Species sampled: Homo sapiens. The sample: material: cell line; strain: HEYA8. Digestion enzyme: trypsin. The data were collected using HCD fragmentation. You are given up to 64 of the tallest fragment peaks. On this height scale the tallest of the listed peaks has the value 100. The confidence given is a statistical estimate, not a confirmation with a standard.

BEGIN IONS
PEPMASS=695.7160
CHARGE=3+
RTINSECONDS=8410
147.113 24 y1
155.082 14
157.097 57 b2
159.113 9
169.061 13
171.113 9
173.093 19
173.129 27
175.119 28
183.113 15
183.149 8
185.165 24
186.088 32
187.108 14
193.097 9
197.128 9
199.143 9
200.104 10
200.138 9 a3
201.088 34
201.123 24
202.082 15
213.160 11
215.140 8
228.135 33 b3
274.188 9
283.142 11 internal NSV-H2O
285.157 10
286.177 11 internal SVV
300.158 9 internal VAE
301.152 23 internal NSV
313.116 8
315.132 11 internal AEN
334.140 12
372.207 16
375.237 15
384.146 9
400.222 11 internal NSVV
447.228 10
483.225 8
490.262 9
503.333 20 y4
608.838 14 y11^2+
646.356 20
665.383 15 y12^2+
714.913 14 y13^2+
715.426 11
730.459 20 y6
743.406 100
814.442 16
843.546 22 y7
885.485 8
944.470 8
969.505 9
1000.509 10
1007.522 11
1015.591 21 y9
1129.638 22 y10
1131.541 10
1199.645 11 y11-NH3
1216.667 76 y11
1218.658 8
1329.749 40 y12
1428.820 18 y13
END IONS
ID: GVAENSVVISNGDINLSLRK (99%)
Modifications: none | Chemical formula: C88H153N27O31 | Backbone bonds with an ion: 11 of 19 | Source protein: Coilin (COIL, P38432) | Protein positions: 89-108 | Protein's organism: Homo sapiens | Observed mass: 2084.126 Da | Order taken from the database: G1-V2, E4-V7, G12-D13, N15-L16, S17-R19